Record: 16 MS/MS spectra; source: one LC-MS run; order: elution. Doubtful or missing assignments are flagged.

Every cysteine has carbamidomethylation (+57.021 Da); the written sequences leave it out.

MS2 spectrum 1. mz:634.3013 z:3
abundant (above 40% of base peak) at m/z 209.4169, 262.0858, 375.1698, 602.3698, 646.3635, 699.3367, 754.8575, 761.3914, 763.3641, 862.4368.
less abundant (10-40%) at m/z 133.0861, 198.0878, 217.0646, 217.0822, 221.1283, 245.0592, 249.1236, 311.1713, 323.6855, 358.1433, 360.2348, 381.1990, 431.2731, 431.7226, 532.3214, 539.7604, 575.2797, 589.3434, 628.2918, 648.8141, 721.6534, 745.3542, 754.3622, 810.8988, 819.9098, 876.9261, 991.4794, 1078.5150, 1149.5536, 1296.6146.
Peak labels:
360.2348	y(3)
431.2731	y(4)
532.3214	y(5)
589.3434	y(6)
646.3635	y(7)
323.6855	y(7)²⁺
761.3914	y(8)
381.1990	y(8)²⁺
862.4368	y(9)
431.7226	y(9)²⁺
991.4794	y(10)
1078.5150	y(11)
539.7604	y(11)²⁺
1149.5536	y(12)
575.2797	y(12)²⁺
1296.6146	y(13)
648.8141	y(13)²⁺
699.3367	y(14)²⁺
763.3641	y(15)²⁺
819.9098	y(16)²⁺
876.9261	y(17)²⁺
262.0858	b(2)
375.1698	b(3)
754.3622	y(15)-H2O²⁺
754.8575	y(15)-NH3²⁺
810.8988	y(16)-H2O²⁺
198.0878	b(2)-CH4SO
245.0592	b(2)-NH3
311.1713	b(3)-CH4SO
358.1433	b(3)-NH3
628.2918	p-NH3³⁺
217.0822	internal-SE
221.1283	internal-TF-CO
249.1236	internal-TF
Ranked matches:
1) M(ox)NLQTFASETDGGTAGRK picked at isotope +1: very high, 99%

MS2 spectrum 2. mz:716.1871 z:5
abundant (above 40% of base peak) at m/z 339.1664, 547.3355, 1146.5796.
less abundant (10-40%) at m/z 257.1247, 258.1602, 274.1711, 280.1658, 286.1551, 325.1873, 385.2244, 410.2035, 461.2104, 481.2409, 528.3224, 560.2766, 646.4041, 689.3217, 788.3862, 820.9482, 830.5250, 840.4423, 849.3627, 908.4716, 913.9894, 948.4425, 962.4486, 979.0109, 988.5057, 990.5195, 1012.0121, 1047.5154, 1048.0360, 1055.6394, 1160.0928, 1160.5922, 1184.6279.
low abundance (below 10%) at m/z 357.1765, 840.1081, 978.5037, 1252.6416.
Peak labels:
547.3355	y(4)
274.1711	y(4)²⁺
646.4041	y(5)
830.5250	y(7)
1055.6394	y(9)
528.3224	y(9)²⁺
820.9482	y(14)²⁺
913.9894	y(15)²⁺
978.5037	y(16)²⁺
908.4716	y(24)³⁺
357.1765	b(3)
339.1664	b(3)-H2O
410.2035	b(4)-H2O
481.2409	b(5)-H2O
988.5057	b(19)-NH3²⁺
257.1247	internal-NAA
325.1873	internal-PVQ
979.0109	y(16)²⁺ isotope
Ranked matches:
1) ELNAAILKPVQGTDGLEWGLHYDPQLAVPFRK picked at isotope +1: high, 90%

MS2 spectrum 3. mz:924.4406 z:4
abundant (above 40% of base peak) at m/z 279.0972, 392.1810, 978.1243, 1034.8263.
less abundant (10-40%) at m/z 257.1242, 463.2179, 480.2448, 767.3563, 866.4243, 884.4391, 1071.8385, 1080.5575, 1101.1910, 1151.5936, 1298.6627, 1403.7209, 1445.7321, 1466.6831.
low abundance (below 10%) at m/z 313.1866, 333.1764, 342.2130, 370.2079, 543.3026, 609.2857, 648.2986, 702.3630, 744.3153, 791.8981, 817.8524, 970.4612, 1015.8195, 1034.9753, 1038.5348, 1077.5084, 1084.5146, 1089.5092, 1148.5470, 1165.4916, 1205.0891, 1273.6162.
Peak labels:
333.1764	y(3)
480.2448	y(4)
609.2857	y(5)
767.3563	y(7)
866.4243	y(8)
1080.5575	y(10)
1151.5936	y(11)
1298.6627	y(12)
1445.7321	y(13)
791.8981	y(14)²⁺
884.4391	y(16)²⁺
970.4612	y(18)²⁺
1034.9753	y(19)²⁺
1084.5146	y(20)²⁺
1148.5470	y(21)²⁺
1205.0891	y(22)²⁺
1273.6162	y(23)²⁺
1466.6831	y(26)²⁺
978.1243	y(26)³⁺
1015.8195	y(27)³⁺
1034.8263	y(28)³⁺
1077.5084	y(29)³⁺
1101.1910	y(30)³⁺
279.0972	b(2)
392.1810	b(3)
463.2179	b(4)
648.2986	b(6)
1071.8385	b(29)³⁺
257.1242	internal-AQG
313.1866	internal-IAQ
370.2079	internal-IAQG
Ranked matches:
1) DYIAQGLPCEHLQVEGDGQHFFATIVSAEFEGK picked at isotope +2: very high, 99%

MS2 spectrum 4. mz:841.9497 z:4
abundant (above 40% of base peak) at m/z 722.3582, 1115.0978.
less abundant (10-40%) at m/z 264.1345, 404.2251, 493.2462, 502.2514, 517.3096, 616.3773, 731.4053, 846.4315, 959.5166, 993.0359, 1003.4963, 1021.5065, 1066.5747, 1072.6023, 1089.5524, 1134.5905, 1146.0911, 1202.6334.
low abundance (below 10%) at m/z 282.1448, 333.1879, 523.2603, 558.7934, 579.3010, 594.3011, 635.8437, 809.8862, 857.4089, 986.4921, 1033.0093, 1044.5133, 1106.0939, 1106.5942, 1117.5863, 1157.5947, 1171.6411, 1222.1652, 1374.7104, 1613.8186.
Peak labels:
333.1879	y(3)
404.2251	y(4)
517.3096	y(5)
616.3773	y(6)
731.4053	y(7)
846.4315	y(8)
959.5166	y(9)
1072.6023	y(10)
993.0359	y(18)²⁺
1066.5747	y(19)²⁺
1115.0978	y(20)²⁺
1171.6411	y(21)²⁺
1222.1652	y(22)²⁺
523.2603	b(5)
594.3011	b(6)
722.3582	b(7)
1021.5065	b(10)
1134.5905	b(11)
1033.0093	b(19)²⁺
1089.5524	b(20)²⁺
1146.0911	b(21)²⁺
1202.6334	b(22)²⁺
1106.0939	y(20)-H2O²⁺
1106.5942	y(20)-NH3²⁺
1003.4963	b(10)-H2O
502.2514	b(10)-H2O²⁺
558.7934	b(11)-H2O²⁺
Ranked matches:
1) GLHSQAQPTTLPFSVDDRNILLIDDVLATGR picked at isotope +2: very high, 99%

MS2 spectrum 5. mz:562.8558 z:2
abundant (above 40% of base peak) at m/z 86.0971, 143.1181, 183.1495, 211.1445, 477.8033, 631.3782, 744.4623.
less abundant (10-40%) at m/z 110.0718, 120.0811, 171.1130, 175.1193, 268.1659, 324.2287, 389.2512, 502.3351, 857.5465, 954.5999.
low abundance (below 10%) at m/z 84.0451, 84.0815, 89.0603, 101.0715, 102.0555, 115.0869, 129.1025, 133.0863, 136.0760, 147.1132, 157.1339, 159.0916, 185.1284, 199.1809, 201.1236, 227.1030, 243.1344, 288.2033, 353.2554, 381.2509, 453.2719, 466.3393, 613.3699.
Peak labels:
175.1193	y(1)
288.2033	y(2)
389.2512	y(3)
502.3351	y(4)
631.3782	y(5)
744.4623	y(6)
857.5465	y(7)
954.5999	y(8)
477.8033	y(8)²⁺
171.1130	b(2)
268.1659	b(3)
381.2509	b(4)
613.3699	y(5)-H2O
143.1181	a(2)
353.2554	a(4)
183.1495	internal-LP-CO
211.1445	internal-LP
243.1344	internal-LE
324.2287	internal-LPL
453.2719	internal-PLLE
84.0451	Imm-E-H2O
86.0971	Imm-L/I
102.0555	Imm-E
Ranked matches:
1) GLPLLEITLR: very high, 99%

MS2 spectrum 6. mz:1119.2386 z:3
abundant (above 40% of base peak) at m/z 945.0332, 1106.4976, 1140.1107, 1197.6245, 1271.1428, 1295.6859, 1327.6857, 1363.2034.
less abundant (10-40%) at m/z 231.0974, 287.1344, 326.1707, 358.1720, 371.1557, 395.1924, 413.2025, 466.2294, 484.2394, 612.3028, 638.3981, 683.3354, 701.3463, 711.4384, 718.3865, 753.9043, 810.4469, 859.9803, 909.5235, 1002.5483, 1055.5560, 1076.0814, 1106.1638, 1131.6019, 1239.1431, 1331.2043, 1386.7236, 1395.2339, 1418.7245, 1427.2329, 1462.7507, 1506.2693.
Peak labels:
638.3981	y(6)
909.5235	y(8)
718.3865	y(14)²⁺
753.9043	y(15)²⁺
810.4469	y(16)²⁺
859.9803	y(17)²⁺
945.0332	y(19)²⁺
1002.5483	y(20)²⁺
1076.0814	y(21)²⁺
1140.1107	y(22)²⁺
1197.6245	y(23)²⁺
1271.1428	y(24)²⁺
1327.6857	y(25)²⁺
1363.2034	y(26)²⁺
1427.2329	y(27)²⁺
1462.7507	y(28)²⁺
1506.2693	y(29)²⁺
231.0974	b(2)
701.3463	b(7)
1131.6019	y(22)-NH3²⁺
1239.1431	y(24)-CH4SO²⁺
1295.6859	y(25)-CH4SO²⁺
1331.2043	y(26)-CH4SO²⁺
1395.2339	y(27)-CH4SO²⁺
326.1707	b(3)-H2O
413.2025	b(4)-H2O
484.2394	b(5)-H2O
612.3028	b(6)-H2O
683.3354	b(7)-H2O
287.1344	internal-SAQ
358.1720	internal-SAQA
Ranked matches:
1) ETISAQALM(ox)DQFDAVVLAGGSEVPRDLPVPGR picked at isotope +1: very high, 99%

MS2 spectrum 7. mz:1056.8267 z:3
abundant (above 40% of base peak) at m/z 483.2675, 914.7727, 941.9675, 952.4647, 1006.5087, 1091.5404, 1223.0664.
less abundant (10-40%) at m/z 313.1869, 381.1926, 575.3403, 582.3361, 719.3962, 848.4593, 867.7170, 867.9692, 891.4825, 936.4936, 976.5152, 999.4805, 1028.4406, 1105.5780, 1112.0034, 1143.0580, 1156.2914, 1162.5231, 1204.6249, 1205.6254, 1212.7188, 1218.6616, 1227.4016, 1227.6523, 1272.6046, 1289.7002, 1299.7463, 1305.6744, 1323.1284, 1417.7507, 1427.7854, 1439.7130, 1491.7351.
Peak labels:
575.3403	y(5)
848.4593	y(7)
976.5152	y(8)
1091.5404	y(9)
1204.6249	y(10)
1305.6744	y(11)
313.1869	b(3)
1205.6254	y(10) isotope
Ranked matches:
1) IAQMYSMMQTSSGLGM(ox)QTLDQCLSDLIK picked at isotope +2: low, 40%
2) IAQMYSMM(ox)QTSSGLGMQTLDQCLSDLIK picked at isotope +2: very low, 20%
3) IAQMYSM(ox)MQTSSGLGMQTLDQCLSDLIK picked at isotope +2: very low, 20%
4) IAQM(ox)YSMMQTSSGLGMQTLDQCLSDLIK picked at isotope +2: very low, 5%

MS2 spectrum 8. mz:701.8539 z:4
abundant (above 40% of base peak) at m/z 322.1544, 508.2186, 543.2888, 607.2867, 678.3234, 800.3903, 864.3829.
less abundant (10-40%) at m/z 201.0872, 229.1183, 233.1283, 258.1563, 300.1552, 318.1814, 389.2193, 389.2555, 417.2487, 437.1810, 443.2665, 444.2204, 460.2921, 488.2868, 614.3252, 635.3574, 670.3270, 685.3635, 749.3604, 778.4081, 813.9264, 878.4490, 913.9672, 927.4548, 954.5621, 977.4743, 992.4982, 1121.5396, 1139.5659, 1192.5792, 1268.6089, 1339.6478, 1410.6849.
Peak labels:
322.1544	y(2)
437.1810	y(3)
508.2186	y(4)
607.2867	y(5)
678.3234	y(6)
749.3604	y(7)
864.3829	y(8)
977.4743	y(9)
417.2487	b(4)
488.2868	b(5)
635.3574	b(6)
778.4081	b(16)²⁺
813.9264	b(17)²⁺
878.4490	b(18)²⁺
913.9672	b(19)²⁺
258.1563	y(2)-CH4SO
444.2204	y(4)-CH4SO
543.2888	y(5)-CH4SO
614.3252	y(6)-CH4SO
685.3635	y(7)-CH4SO
800.3903	y(8)-CH4SO
389.2555	a(4)
460.2921	a(5)
201.0872	internal-AE
229.1183	internal-LD
300.1552	internal-ALD
318.1814	internal-GFL
389.2193	internal-GFLA
Ranked matches:
1) VGFLAFGSMVHPALGAAEALDAAVADM(ox)R picked at isotope +1: very high, 99%

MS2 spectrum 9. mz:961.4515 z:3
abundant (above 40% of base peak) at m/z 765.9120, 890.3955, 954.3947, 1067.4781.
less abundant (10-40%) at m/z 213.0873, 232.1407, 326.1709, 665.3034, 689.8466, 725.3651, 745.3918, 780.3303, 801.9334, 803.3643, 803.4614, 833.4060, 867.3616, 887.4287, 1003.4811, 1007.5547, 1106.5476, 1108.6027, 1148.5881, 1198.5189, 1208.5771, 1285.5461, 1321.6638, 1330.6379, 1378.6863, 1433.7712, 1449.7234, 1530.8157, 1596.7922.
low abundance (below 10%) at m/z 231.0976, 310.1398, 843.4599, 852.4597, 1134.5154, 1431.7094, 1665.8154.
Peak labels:
232.1407	y(2)
665.3034	y(6)
780.3303	y(7)
867.3616	y(8)
954.3947	y(9)
1067.4781	y(10)
1198.5189	y(11)
1285.5461	y(12)
231.0976	b(2)
1208.5771	b(11)
1321.6638	b(12)
1378.6863	b(13)
689.8466	b(13)²⁺
1449.7234	b(14)
725.3651	b(14)²⁺
1596.7922	b(15)
803.3643	y(8)-CH4SO
890.3955	y(9)-CH4SO
1003.4811	y(10)-CH4SO
1134.5154	y(11)-CH4SO
213.0873	b(2)-H2O
326.1709	b(3)-H2O
1431.7094	b(14)-H2O
1665.8154	b(16)-H2O
833.4060	b(16)-H2O²⁺
Ranked matches:
1) ETIAAEDILHDLGAFSMISSDSQAM(ox)GR picked at isotope +1: very high, 99%

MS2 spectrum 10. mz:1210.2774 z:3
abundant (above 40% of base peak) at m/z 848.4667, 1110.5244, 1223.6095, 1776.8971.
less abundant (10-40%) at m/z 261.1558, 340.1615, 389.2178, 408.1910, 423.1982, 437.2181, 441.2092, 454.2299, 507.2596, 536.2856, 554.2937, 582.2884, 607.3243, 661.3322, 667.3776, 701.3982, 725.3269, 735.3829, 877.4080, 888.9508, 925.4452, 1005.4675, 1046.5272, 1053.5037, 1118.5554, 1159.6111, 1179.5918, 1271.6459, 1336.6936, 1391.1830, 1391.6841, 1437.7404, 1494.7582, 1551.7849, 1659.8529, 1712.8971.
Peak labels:
261.1558	y(3)
408.1910	y(4)
507.2596	y(5)
725.3269	y(6)
925.4452	y(8)
1053.5037	y(10)
1110.5244	y(11)
1223.6095	y(12)
1336.6936	y(13)
1437.7404	y(14)
1551.7849	y(15)
1776.8971	y(17)
888.9508	y(17)²⁺
1179.5918	y(23)²⁺
1391.1830	y(26)²⁺
437.2181	b(4)
536.2856	b(5)
607.3243	b(6)
735.3829	b(7)
848.4667	b(8)
1271.6459	b(11)
661.3322	y(6)-CH4SO
1046.5272	y(11)-CH4SO
1159.6111	y(12)-CH4SO
1712.8971	y(17)-CH4SO
340.1615	internal-PQN
389.2178	internal-AFAV
441.2092	internal-PQNT
454.2299	internal-PEVQ
554.2937	internal-PQNTI
582.2884	internal-PEVQGA
667.3776	internal-PQNTII
1391.6841	y(26)²⁺ isotope
Ranked matches:
1) FAFAVAQLPYYPEVQGAPQNTIIGGASLW(diox)VM(ox)GGK: high, 90%

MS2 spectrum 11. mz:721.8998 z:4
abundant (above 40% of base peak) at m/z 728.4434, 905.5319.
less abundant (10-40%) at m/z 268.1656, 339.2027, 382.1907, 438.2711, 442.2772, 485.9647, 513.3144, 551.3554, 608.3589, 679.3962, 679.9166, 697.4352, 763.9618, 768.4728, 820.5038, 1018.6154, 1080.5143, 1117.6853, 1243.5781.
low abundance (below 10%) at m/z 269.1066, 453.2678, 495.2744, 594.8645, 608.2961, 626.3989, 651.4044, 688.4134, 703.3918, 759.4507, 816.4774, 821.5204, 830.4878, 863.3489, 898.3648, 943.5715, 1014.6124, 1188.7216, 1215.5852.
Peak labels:
442.2772	y(4)
513.3144	y(5)
626.3989	y(6)
697.4352	y(7)
768.4728	y(8)
905.5319	y(9)
453.2678	y(9)²⁺
1018.6154	y(10)
1117.6853	y(11)
1188.7216	y(12)
594.8645	y(12)²⁺
651.4044	y(13)²⁺
679.9166	y(14)²⁺
728.4434	y(15)²⁺
485.9647	y(15)³⁺
763.9618	y(16)²⁺
820.5038	y(17)²⁺
269.1066	b(2)
382.1907	b(3)
495.2744	b(4)
608.3589	b(5)
679.3962	b(6)
1080.5143	b(10)
1243.5781	b(11)
1215.5852	a(11)
268.1656	internal-PGL
339.2027	internal-LAPG
438.2711	internal-PGLAV
551.3554	internal-PGLAVL
Ranked matches:
1) MHILLANDDGYLAPGLAVLHAALAPLGR picked at isotope +2: very high, 99%

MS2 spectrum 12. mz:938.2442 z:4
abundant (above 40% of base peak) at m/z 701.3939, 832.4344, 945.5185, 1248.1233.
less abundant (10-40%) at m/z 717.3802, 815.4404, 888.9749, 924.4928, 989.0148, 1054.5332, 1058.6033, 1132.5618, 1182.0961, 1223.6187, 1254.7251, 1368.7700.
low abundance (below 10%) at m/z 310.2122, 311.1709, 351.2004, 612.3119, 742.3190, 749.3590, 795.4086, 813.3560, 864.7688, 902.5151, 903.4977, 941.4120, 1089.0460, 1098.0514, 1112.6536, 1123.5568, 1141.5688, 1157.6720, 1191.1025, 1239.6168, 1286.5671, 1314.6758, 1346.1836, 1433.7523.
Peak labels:
701.3939	y(7)
351.2004	y(7)²⁺
832.4344	y(8)
945.5185	y(9)
1058.6033	y(10)
1157.6720	y(11)
1254.7251	y(12)
1368.7700	y(13)
1223.6187	b(11)
612.3119	b(11)²⁺
1433.7523	b(13)
717.3802	b(13)²⁺
815.4404	b(15)²⁺
888.9749	b(16)²⁺
924.4928	b(17)²⁺
989.0148	b(18)²⁺
1054.5332	b(19)²⁺
1098.0514	b(20)²⁺
1141.5688	b(21)²⁺
1191.1025	b(22)²⁺
1248.1233	b(23)²⁺
864.7688	b(24)³⁺
1346.1836	b(25)²⁺
1089.0460	b(20)-H2O²⁺
1132.5618	b(21)-H2O²⁺
1182.0961	b(22)-H2O²⁺
1239.6168	b(23)-NH3²⁺
310.2122	internal-IPV
311.1709	internal-VNP
Ranked matches:
1) ALFDLAHSRPDPIPVFAEMSSVNPVILMPSALSAR picked at isotope +1: high, 90%

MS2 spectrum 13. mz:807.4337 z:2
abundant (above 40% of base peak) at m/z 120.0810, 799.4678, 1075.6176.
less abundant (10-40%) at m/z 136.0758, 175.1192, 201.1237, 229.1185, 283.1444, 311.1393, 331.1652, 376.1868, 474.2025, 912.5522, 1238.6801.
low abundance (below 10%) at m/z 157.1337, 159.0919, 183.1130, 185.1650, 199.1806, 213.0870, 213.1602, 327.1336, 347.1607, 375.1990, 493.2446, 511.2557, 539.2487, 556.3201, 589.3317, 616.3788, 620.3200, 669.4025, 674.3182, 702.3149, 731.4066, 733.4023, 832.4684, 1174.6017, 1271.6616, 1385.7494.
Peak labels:
175.1192	y(1)
375.1990	y(3)
589.3317	y(5)
799.4678	y(7)
912.5522	y(8)
1075.6176	y(9)
1238.6801	y(10)
1385.7494	y(11)
229.1185	b(2)
376.1868	b(3)
539.2487	b(4)
702.3149	b(5)
201.1237	a(2)
511.2557	a(4)
674.3182	a(5)
283.1444	internal-FY-CO
311.1393	internal-FY
327.1336	internal-YY
474.2025	internal-FYY
120.0810	Imm-F
136.0758	Imm-Y
Ranked matches:
1) N(deam)LFYYLPLTIAER: very high, 98%

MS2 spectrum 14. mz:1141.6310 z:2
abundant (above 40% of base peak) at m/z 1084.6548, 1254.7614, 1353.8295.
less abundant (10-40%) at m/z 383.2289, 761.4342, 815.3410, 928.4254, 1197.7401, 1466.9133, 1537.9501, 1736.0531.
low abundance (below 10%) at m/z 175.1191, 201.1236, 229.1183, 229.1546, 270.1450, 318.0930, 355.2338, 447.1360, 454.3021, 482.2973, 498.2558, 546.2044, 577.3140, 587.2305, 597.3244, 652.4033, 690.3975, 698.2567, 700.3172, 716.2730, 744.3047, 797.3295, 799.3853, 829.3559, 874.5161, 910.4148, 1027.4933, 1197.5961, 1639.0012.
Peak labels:
175.1191	y(1)
577.3140	y(5)
690.3975	y(6)
761.4342	y(7)
874.5161	y(8)
1084.6548	y(10)
1197.7401	y(11)
1254.7614	y(12)
1353.8295	y(13)
1466.9133	y(14)
1537.9501	y(15)
1639.0012	y(16)
1736.0531	y(17)
229.1183	b(2)
546.2044	b(5)
744.3047	b(7)
815.3410	b(8)
928.4254	b(9)
1027.4933	b(10)
1197.5961	b(12)
797.3295	b(8)-H2O
910.4148	b(9)-H2O
201.1236	a(2)
270.1450	internal-PTA
318.0930	internal-SDD
383.2289	internal-PTAL
447.1360	internal-ESDD
482.2973	internal-PTALV
Ranked matches:
1) VESDDPTALVGLPLIALTGMLR picked at isotope +1: very high, 99%

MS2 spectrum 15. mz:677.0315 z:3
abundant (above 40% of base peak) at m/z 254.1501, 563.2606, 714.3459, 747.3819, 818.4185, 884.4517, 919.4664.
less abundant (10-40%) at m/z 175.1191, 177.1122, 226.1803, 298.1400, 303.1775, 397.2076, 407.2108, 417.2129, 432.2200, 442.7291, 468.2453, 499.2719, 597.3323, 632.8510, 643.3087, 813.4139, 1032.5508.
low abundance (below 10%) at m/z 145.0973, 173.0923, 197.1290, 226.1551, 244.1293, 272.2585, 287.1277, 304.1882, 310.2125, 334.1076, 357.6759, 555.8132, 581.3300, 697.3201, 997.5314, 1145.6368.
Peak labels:
175.1191	y(1)
303.1775	y(3)
432.2200	y(4)
563.2606	y(5)
747.3819	y(7)
818.4185	y(8)
919.4664	y(9)
1032.5508	y(10)
1145.6368	y(11)
254.1501	b(2)
417.2129	b(3)
643.3087	b(5)
714.3459	b(6)
813.4139	b(7)
884.4517	b(8)
997.5314	b(9)
697.3201	b(6)-NH3
226.1551	a(2)
145.0973	internal-TA-CO
173.0923	internal-TA
244.1293	internal-TAA
298.1400	internal-PEA
397.2076	internal-PEAV
468.2453	internal-PEAVA
581.3300	internal-PEAVAL
Ranked matches:
1) (+26)-LNYPEAVALITAAIMEGAR: moderate, 80%

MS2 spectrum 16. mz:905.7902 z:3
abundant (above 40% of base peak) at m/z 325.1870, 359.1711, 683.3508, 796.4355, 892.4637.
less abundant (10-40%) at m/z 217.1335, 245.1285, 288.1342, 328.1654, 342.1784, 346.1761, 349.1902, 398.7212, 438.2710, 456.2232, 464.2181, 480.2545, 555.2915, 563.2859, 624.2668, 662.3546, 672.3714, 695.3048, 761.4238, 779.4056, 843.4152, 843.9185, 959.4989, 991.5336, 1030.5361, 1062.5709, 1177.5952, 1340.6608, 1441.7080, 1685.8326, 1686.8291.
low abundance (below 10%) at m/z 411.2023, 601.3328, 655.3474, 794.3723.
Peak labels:
349.1902	y(3)
464.2181	y(4)
563.2859	y(5)
662.3546	y(6)
761.4238	y(7)
892.4637	y(8)
991.5336	y(9)
1062.5709	y(10)
1177.5952	y(11)
1340.6608	y(12)
1441.7080	y(13)
1685.8326	y(15)
843.4152	y(15)²⁺
288.1342	b(2)
359.1711	b(3)
456.2232	b(4)
555.2915	b(5)
683.3508	b(6)
796.4355	b(7)
959.4989	b(8)
1030.5361	b(9)
779.4056	b(7)-NH3
217.1335	internal-PF-CO
245.1285	internal-PF
325.1870	internal-PVQ
328.1654	internal-PFT-H2O
346.1761	internal-PFT
438.2710	internal-PVQI
601.3328	internal-PVQIY
624.2668	internal-PFTYD
672.3714	internal-PVQIYA
695.3048	internal-PFTYDA
843.9185	y(15)²⁺ isotope
1686.8291	y(15) isotope
Ranked matches:
1) (+26)-FNAPVQIYAPFTYDAVMVVVDAMK: high, 85%

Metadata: In terms of species, the sample is from Cupriavidus necator H16. The sample: strain: H16 (DSM 428); genome: GCA_000009285.2; material: whole cells; setting: chemostat steady state; medium: minimal medium, ammonium limitation (fructose carbon source); dilution rate: 0.25 per hour. The peptides come from proteins digested with trypsin. Data were collected with HCD fragmentation on Q Exactive HF.